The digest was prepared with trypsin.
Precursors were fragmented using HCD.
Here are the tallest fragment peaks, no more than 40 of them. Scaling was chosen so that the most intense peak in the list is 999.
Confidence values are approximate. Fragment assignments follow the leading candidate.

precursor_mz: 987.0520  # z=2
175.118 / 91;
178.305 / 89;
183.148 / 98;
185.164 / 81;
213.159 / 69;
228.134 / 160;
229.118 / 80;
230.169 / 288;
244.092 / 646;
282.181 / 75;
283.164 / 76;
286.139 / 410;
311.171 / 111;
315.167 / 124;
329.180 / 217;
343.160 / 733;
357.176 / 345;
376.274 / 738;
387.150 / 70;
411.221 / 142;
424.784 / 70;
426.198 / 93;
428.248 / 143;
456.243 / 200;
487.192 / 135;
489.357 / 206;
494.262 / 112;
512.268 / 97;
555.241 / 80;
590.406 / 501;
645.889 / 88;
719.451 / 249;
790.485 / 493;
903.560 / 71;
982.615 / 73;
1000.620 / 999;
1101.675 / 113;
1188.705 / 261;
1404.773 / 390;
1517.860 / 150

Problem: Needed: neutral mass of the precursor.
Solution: Using (m/z − 1.00728) × 2, the mass is 1972.089 Da.

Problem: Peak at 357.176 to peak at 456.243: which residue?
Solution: Gap 99.067: valine (V), residue mass 99.068.

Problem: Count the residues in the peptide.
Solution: 17 residues in total.

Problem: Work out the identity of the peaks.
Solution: [(376.274, "y1 +K(tmt)"), (489.357, "y2 +I"), (590.406, "y3 +T"), (719.451, "y4 +E"), (790.485, "y5 +A"), (903.560, "y6 +I"), (1000.620, "y7 +P"), (1101.675, "y8 +T"), (1188.705, "y9 +S"), (1404.773, "y11 +SE"), (1517.860, "y12 +I"), (229.118, "b2 +ID"), (286.139, "b3 +G"), (357.176, "b4 +A"), (456.243, "b5 +V"), (982.615, "y7-H2O"), (329.180, "a4"), (428.248, "a5"), (185.164, "VI-CO internal"), (213.159, "VI internal"), (228.134, "GAV internal"), (244.092, "DGA internal"), (282.181, "PIA internal"), (343.160, "DGAV internal"), (411.221, "PIAE internal"), (512.268, "PIAET internal"), (230.169, "cleaved tag")]

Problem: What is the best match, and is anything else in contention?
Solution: IDGAVISESTPIAETIK(tmt) - almost certain

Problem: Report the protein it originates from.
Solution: Lamina-associated polypeptide 2, isoforms beta/delta/epsilon/gamma (Tmpo, Q61029, Mus musculus), residues 269 to 285.